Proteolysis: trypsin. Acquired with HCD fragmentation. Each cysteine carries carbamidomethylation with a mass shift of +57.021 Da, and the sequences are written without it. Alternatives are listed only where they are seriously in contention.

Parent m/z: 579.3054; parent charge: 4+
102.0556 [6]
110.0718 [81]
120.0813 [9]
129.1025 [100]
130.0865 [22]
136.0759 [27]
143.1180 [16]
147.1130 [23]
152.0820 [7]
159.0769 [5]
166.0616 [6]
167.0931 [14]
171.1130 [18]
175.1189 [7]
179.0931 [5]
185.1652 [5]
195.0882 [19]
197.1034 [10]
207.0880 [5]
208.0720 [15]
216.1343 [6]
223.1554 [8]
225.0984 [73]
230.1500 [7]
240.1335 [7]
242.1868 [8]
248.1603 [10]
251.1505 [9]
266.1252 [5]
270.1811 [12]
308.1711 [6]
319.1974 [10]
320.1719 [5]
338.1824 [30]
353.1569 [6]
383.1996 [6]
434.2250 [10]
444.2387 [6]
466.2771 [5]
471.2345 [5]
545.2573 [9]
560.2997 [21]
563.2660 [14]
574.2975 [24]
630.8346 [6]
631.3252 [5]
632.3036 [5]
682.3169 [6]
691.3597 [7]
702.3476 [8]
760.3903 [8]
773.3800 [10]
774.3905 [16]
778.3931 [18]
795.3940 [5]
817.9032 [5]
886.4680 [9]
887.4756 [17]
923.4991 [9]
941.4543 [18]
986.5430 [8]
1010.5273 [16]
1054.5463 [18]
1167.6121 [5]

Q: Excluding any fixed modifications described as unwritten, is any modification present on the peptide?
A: No, there is none to report.

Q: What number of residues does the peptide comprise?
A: The peptide has 21 residues.

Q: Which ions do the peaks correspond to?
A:
y1 147.1130
y2 248.1603
y3 319.1974
y4 434.2250
y5 563.2660
y6 691.3597
y7 778.3931
y8 941.4543
y8²⁺ 471.2345
y9 1054.5463
y14²⁺ 760.3903
y15²⁺ 817.9032
b2 225.0984
b3 338.1824
b4 466.2771
b10 1010.5273
b11²⁺ 574.2975
b11³⁺ 383.1996
b12²⁺ 630.8346
y1-H2O 129.1025
y1-NH3 130.0865
y2-H2O 230.1500
y5-H2O 545.2573
b2-H2O 207.0880
b3-H2O 320.1719
a2 197.1034
int. SA 159.0769
int. GH-CO 167.0931
int. GH 195.0882
int. SK 216.1343
int. HL-CO 223.1554
int. LK 242.1868
int. HL 251.1505
int. AGH 266.1252
int. GHI 308.1711
int. SAGH 353.1569
imm. E 102.0556
imm. H 110.0718
imm. Y 136.0759

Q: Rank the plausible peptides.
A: SHLKITDSAGHILYSKEDATK (confidence 99%)

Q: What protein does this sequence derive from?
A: Transmembrane emp24 domain-containing protein 10 (TMED10, P49755), residues 72 to 92.

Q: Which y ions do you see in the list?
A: y1, y2, y3, y4, y5, y6, y7, y8, y9, y14 and y15.